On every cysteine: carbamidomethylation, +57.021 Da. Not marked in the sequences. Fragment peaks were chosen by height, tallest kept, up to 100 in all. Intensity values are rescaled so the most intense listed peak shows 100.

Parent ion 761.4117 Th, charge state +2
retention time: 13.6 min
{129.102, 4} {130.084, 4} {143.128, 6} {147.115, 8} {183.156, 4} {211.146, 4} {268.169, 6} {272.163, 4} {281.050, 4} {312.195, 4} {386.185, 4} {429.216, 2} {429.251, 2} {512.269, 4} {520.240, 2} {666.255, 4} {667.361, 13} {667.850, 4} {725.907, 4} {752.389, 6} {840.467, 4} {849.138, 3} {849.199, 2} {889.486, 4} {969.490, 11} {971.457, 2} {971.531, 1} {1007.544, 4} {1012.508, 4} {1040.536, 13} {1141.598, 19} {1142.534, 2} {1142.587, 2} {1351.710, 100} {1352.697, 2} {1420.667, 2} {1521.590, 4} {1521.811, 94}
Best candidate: AVPLTAETYSDKVK
ID confidence: 90%
Mods: none; Calculated monoisotopic mass: 1520.8086 Da; Precursor mass error: +0.1 ppm; Intensity explained: 54%; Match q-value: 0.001; Neutral mass: 1520.809 Da; Order not shown by the fragments: T8-V13
Matched peaks: [(1351.710, "y12"), (1141.598, "y10"), (667.361, "y12-H2O++"), (1040.536, "y9"), (969.490, "y8"), (147.115, "y1"), (268.169, "b3"), (211.146, "PL internal"), (130.084, "y1-NH3"), (312.195, "PLT internal"), (667.850, "y12-NH3++"), (725.907, "y13++"), (840.467, "y7")]

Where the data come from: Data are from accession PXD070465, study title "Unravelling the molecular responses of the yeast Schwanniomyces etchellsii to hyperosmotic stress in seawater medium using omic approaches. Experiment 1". Recorded for this sample: organism: Schwanniomyces etchellsii; strain: CECT 11406; material: yeast cells. Protease: trypsin. The mass spectrometer was TripleTOF 6600+.